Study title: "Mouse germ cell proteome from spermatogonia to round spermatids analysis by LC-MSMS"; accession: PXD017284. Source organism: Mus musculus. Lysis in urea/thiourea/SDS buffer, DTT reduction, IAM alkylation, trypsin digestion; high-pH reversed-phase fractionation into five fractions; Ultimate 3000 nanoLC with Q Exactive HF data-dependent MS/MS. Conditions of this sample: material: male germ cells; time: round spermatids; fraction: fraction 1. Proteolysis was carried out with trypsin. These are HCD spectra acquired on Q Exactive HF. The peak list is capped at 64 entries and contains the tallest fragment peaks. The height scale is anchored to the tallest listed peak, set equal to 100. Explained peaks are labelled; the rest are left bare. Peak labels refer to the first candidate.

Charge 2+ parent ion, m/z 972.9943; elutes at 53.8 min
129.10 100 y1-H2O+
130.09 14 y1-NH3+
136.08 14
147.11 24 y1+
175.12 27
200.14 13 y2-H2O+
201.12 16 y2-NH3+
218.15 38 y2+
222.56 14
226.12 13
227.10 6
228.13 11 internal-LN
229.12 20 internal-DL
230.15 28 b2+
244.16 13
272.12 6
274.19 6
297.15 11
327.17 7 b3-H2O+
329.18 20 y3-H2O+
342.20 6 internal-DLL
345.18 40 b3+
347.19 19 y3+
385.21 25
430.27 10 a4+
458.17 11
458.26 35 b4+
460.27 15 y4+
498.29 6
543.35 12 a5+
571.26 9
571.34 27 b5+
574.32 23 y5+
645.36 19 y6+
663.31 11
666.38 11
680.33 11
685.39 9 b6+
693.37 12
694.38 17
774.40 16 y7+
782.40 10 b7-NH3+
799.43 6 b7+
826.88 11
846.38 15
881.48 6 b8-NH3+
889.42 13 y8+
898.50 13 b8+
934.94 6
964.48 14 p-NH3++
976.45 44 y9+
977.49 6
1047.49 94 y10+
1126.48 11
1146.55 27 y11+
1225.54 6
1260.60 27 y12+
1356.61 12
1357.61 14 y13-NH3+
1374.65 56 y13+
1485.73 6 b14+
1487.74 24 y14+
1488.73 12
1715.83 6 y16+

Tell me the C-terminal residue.
It is lysine (K).

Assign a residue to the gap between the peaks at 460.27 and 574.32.
A residue mass of 114.04, that of asparagine (N), matches the observed gap of 114.05.

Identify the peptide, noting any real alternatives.
TKDLLNNVASDEANLEAK
Probability correct: 99%

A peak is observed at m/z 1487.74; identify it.
m/z 1487.74 is y14+: the last 14 residues (LNNVASDEANLEAK), charge 1+.

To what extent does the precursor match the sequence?
Compared with the calculated m/z (972.9973), the error amounts to -3.1 ppm.

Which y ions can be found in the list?
y1, y2, y3, y4, y5, y6, y7, y8, y9, y10, y11, y12, y13, y14 and y16.

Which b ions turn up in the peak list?
b2, b3, b4, b5, b6, b7, b8 and b14.